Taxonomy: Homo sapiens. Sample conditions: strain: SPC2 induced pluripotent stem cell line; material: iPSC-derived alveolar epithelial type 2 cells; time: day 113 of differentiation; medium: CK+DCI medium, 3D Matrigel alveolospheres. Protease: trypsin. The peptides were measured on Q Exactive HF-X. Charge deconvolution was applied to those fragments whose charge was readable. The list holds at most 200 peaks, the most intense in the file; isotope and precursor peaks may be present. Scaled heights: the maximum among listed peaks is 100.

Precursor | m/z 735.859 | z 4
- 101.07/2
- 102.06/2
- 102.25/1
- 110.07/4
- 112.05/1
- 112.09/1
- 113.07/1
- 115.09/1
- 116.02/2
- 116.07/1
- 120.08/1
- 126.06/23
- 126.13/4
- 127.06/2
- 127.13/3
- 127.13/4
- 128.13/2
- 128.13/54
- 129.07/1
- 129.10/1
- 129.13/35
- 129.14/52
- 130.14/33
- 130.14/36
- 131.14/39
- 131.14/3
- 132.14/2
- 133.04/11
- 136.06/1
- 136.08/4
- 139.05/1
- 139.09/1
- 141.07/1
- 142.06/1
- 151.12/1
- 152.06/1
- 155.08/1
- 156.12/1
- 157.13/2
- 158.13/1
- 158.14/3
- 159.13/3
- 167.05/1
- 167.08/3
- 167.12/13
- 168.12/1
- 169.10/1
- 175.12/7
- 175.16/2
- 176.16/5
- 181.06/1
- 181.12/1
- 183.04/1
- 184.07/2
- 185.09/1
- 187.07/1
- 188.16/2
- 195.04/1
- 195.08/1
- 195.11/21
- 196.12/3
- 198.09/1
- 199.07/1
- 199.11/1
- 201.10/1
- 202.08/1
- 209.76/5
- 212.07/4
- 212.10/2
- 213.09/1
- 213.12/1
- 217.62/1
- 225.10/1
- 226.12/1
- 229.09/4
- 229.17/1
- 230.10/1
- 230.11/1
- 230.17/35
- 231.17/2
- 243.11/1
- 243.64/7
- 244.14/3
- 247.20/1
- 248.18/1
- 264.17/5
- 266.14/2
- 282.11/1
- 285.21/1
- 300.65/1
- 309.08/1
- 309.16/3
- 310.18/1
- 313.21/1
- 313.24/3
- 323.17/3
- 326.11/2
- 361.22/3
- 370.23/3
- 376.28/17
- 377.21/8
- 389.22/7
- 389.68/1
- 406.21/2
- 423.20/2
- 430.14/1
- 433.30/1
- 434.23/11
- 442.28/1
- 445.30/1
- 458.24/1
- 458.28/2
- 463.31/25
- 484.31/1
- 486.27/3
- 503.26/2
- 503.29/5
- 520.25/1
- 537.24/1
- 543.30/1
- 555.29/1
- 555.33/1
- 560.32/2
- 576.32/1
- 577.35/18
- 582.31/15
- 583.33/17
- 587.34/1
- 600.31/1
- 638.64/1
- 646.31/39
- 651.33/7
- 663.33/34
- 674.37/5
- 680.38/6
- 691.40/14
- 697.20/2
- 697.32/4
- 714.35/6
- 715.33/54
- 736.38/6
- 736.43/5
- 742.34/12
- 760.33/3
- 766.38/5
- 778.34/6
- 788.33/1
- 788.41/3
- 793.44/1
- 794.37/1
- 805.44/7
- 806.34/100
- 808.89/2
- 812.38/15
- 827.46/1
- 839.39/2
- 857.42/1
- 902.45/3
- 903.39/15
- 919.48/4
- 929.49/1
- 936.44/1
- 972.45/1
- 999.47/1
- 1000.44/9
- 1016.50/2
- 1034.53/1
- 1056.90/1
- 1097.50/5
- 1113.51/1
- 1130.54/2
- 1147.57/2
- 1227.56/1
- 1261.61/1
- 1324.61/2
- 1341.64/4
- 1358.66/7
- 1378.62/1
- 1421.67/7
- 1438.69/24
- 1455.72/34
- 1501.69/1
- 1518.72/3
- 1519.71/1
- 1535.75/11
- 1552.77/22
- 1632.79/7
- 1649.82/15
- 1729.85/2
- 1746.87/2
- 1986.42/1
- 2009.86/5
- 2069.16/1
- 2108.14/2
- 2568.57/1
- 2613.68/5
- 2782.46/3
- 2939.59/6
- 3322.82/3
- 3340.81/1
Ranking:
#1 (tmt)-M(ox)GPDC(cam)PPPPPPPPPNNNNNNNSK(tmt) | 99%
PTMs: a TMT 6/10/11-plex tag on the N-terminus, oxidation on M1, carbamidomethylation on C5 and a TMT 6/10/11-plex tag on K23
Formula: C119[13C]8H196N34[15N]2O40S2
Calculated monoisotopic mass: 2939.4060 Da
Intensity explained: 71%
Bonds covered: 20 of 22
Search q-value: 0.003
Source protein: Isoform 3 of Retrotransposon-derived protein PEG10 (PEG10, Q86TG7-3)
Location: 1-23
Protein's organism: Homo sapiens
Order taken from the database: P3-D4
What each peak is: {"126.13": "reporter", "127.13": "reporter", "127.13": "reporter", "128.13": "reporter", "128.13": "reporter", "129.13": "reporter", "129.14": "reporter", "130.14": "reporter", "130.14": "reporter", "131.14": "reporter", "131.14": "reporter", "132.14": "reporter M+1", "133.04": "immonium C(cam)", "155.08": "int GP", "167.12": "int PP-CO", "168.12": "int PP-CO M+1", "184.07": "int NS-H2O", "185.09": "int PD-CO", "195.11": "int PP", "196.12": "int PP M+1", "201.10": "int NN-CO", "202.08": "int NS", "212.10": "int PN", "213.09": "int PD", "229.09": "int NN", "230.10": "int NN M+1", "230.17": "cleaved tag", "231.17": "cleaved tag M+1", "309.16": "int PPN", "370.23": "b2-CH4SO", "376.28": "y1", "377.21": "b1", "389.22": "int PPPP", "406.21": "int PPPN", "423.20": "int PPNN", "430.14": "int GPDC(cam)", "434.23": "b2", "445.30": "y2-H2O", "463.31": "y2", "486.27": "int PPPPP", "503.26": "int PPPPN", "503.29": "a3", "520.25": "int PPPNN", "537.24": "int PPNNN", "560.32": "y3-NH3", "577.35": "y3", "582.31": "b4-CH4SO", "583.33": "int PPPPPP", "600.31": "int PPPPPN", "646.31": "b4", "674.37": "y4-NH3", "691.40": "y4", "742.34": "b5-CH4SO", "778.34": "a5", "788.33": "b5-H2O", "788.41": "y5-NH3", "805.44": "y5", "806.34": "b5", "839.39": "b6-CH4SO", "902.45": "y6-NH3", "903.39": "b6", "919.48": "y6", "936.44": "b7-CH4SO", "972.45": "a7", "1000.44": "b7", "1016.50": "y7-NH3", "1097.50": "b8", "1130.54": "y8-NH3", "1147.57": "y8", "1261.61": "y9", "1341.64": "y10-NH3", "1358.66": "y10", "1438.69": "y11-NH3", "1455.72": "y11", "1535.75": "y12-NH3", "1552.77": "y12", "1632.79": "y13-NH3", "1649.82": "y13", "1729.85": "y14-NH3", "1746.87": "y14"}